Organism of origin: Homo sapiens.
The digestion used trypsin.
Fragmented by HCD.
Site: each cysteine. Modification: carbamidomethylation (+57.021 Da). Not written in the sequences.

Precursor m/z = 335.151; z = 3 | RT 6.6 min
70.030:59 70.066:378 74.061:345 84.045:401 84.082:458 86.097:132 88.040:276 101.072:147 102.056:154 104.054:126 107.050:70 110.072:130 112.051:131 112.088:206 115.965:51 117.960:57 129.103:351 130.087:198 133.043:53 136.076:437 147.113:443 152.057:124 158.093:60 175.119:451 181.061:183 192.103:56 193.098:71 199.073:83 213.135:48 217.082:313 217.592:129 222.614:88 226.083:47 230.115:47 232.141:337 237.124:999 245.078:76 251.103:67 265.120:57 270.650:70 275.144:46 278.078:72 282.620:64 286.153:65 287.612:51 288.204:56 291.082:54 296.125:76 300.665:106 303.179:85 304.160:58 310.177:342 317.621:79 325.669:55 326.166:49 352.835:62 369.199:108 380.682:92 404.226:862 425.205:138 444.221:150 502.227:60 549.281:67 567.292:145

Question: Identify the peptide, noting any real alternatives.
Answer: ENCRPDGR
Confidence: confident

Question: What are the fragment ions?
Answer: 70.066 -> imm. P, 84.045 -> imm. E-H2O, 88.040 -> imm. D, 102.056 -> a1, 112.088 -> imm. R-NH3, 133.043 -> imm. C(cam), 158.093 -> y1-NH3, 175.119 -> y1, 222.614 -> y4++, 226.083 -> b2-H2O, 232.141 -> y2, 300.665 -> y5++, 380.682 -> y6++, 444.221 -> y4, 502.227 -> precursor++

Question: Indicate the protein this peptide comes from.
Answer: Exosome complex component RRP43 (EXOSC8, Q96B26), residues 20 to 27.

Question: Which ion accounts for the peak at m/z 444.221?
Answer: The m/z 444.221 peak is y4, meaning the last 4 residues (PDGR), charge 1+.

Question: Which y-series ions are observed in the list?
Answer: y1, y2, y4, y5 and y6.